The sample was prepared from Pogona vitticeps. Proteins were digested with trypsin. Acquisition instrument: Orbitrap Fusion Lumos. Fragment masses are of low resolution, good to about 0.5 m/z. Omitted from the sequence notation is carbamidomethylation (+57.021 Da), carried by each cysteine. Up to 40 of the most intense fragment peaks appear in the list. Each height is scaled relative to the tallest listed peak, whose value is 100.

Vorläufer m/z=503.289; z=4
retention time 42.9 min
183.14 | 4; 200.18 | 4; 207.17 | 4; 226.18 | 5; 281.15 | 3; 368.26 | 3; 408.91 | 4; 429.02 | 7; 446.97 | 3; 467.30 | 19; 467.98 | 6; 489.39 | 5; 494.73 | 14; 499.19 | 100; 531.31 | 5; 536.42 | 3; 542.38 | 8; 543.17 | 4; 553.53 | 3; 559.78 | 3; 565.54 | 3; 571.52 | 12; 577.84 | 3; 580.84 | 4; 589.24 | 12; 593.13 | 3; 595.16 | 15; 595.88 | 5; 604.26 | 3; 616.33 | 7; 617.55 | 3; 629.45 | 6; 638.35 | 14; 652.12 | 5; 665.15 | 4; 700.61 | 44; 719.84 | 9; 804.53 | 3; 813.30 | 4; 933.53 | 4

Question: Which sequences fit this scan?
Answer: QVASPKPAGLKESLDKVSR, probability 99%

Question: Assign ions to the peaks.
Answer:
- 200.18: a2
- 281.15: b3-H2O
- 368.26: b4-H2O
- 467.30: y8++ or y13+++
- 489.39: y4
- 499.19: parent-H2O++++
- 531.31: y9++
- 542.38: y15+++
- 571.52: y16+++
- 589.24: y17-H2O+++
- 595.16: y17+++ or b12-H2O++
- 604.26: y5
- 616.33: y11++
- 638.35: b13-H2O++
- 652.12: y12++
- 700.61: y13++
- 804.53: y7
- 933.53: y8